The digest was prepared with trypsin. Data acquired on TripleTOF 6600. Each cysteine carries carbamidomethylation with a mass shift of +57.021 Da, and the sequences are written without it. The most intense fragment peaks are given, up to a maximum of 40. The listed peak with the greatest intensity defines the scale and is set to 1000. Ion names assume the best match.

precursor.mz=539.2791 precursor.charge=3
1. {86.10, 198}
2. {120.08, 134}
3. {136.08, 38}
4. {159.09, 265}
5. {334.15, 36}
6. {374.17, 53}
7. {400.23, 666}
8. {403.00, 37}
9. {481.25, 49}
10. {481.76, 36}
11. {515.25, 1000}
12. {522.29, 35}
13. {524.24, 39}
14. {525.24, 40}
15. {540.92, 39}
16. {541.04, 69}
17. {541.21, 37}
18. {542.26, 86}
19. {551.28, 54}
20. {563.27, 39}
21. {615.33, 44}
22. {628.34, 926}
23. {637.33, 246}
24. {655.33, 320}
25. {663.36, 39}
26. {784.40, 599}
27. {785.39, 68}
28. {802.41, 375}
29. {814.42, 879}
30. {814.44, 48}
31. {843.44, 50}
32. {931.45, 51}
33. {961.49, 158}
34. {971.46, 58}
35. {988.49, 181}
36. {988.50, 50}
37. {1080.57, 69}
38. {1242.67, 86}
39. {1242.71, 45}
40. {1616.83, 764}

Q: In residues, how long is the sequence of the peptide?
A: Residue count: 14.

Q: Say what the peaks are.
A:
ion	m/z
y3 +PQR	400.23
y4 +D	515.25
y5 +L	628.34
y6 +W	814.42
y7 +F	961.49
y7(2+)	481.25
y10 +PAI	1242.67
b4	374.17
b6 +PA	542.26
b7 +I	655.33
b8 +F	802.41
b9 +W	988.49
y11-H2O(2+)	663.36
b6-H2O	524.24
b7-H2O	637.33
b8-H2O	784.40
b8-NH3	785.39
b9-NH3	971.46
internal FW	334.15
internal PAIFW	615.33
imm(L/I)	86.10
imm(F)	120.08
imm(W)	159.09

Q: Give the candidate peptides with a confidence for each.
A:
  ASNTPAIFWLDPQR | good, 85%
  ASNTPALFWLDPQR | speculative, 10%

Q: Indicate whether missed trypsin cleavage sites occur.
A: None.

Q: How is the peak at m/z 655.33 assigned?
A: m/z 655.33 represents b7, namely the first 7 residues (ASNTPAI), charge 1+.

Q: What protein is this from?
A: Isocitrate dehydrogenase [NADP] (BFW87_29730, A0A1T2XWF9), residues 479 to 492; number of other genes with the same peptide: 4.

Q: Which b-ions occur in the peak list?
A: b4, b6, b7, b8 and b9.